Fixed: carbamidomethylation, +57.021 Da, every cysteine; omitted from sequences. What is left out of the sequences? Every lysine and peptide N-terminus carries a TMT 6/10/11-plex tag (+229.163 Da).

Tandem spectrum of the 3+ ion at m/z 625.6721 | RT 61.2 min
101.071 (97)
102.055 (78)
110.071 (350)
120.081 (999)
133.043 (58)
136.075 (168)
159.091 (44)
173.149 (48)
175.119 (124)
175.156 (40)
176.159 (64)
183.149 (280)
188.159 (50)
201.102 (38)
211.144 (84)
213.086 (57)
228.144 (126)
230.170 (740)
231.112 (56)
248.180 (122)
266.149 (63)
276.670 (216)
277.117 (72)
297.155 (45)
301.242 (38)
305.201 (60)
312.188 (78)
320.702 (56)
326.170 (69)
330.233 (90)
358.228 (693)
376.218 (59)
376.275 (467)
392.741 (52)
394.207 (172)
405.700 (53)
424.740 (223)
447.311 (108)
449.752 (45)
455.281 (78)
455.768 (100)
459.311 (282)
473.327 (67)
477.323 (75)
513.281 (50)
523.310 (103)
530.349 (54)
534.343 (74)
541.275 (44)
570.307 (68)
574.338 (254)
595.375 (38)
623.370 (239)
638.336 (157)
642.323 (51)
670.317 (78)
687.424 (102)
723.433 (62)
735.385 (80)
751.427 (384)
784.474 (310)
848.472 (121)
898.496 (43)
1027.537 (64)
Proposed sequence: QPPAQFEPLDM(+15.99)K (almost certain)
Modifications: oxidation on M11
Error: -3.7 ppm
Bond coverage: 10 of 11
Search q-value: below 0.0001
Organism: Mus musculus
Order taken from the database: P3-A4
Fragment matches: y1 at 376.275 | y2 at 523.310 | y3 at 638.336 | y4²⁺ at 376.218 | y5 at 848.472 | y5²⁺ at 424.740 | b1 at 358.228 | b2 at 455.281 | b4 at 623.370 | b5 at 751.427 | b6 at 898.496 | b7 at 1027.537 | y2-CH4SO at 459.311 | y3-CH4SO at 574.338 | y4-CH4SO at 687.424 | y5-CH4SO at 784.474 | y5-CH4SO²⁺ at 392.741 | a1 at 330.233 | a4 at 595.375 | a5 at 723.433 | PL-CO internal at 183.149 | PL internal at 211.144 | PPA internal at 266.149 | FE internal at 277.117 | PAQ internal at 297.155 | PLD internal at 326.170 | PPAQ internal at 394.207 | PPAQF internal at 541.275 | PPAQFE internal at 670.317 | imm. Q at 101.071 | imm. E at 102.055 | imm. F at 120.081 | whole tag at 230.170

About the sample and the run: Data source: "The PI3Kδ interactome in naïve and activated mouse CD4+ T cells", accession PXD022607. The biological source of the sample is Mus musculus. Sample details: material: CD4+ T cell blasts; extract: streptavidin affinity purification; mixed: p110δ-AviTag vs control pull-down, unstimulated vs TCR-stimulated. Cleaved with trypsin. Acquisition details: instrument Q Exactive Plus, fragmentation HCD.